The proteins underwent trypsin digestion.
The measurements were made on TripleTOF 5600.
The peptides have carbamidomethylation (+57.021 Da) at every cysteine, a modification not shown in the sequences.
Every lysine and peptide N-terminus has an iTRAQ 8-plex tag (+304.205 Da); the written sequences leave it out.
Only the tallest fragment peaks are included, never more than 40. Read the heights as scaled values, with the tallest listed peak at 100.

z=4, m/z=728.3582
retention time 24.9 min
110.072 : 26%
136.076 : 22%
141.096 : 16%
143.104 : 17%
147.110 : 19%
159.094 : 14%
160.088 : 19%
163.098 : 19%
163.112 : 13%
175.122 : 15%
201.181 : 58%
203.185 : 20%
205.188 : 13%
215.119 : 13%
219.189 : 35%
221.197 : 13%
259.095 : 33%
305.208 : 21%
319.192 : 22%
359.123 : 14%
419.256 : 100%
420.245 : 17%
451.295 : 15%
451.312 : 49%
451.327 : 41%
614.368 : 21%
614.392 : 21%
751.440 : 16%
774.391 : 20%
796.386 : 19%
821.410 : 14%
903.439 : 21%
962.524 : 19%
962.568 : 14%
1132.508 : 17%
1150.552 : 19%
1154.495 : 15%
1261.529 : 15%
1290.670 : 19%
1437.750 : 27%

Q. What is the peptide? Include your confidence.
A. NPEEEN[+0.9840]GGELVFGGVDPNHYK [0.90]

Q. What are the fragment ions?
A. {"451.312": "y1", "614.392": "y2", "751.440": "y3", "962.524": "y5", "1290.670": "y9", "1437.750": "y10", "419.256": "b1", "774.391": "b4", "903.439": "b5", "1132.508": "b8", "1261.529": "b9", "259.095": "EE internal", "110.072": "imm(H)", "136.076": "imm(Y)"}

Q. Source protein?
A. Aspartic proteinase (Ahy_A01g000771, A0A445EL42), residues 279 to 299 (shared; other genes: 1).

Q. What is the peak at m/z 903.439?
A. The ion b5 gives the peak at m/z 903.439; it corresponds to the first 5 residues (NPEEE), charge 1+.

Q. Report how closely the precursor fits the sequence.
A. The computed m/z is 728.3646; the error is therefore -8.8 ppm.

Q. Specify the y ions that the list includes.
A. y1, y2, y3, y5, y9 and y10.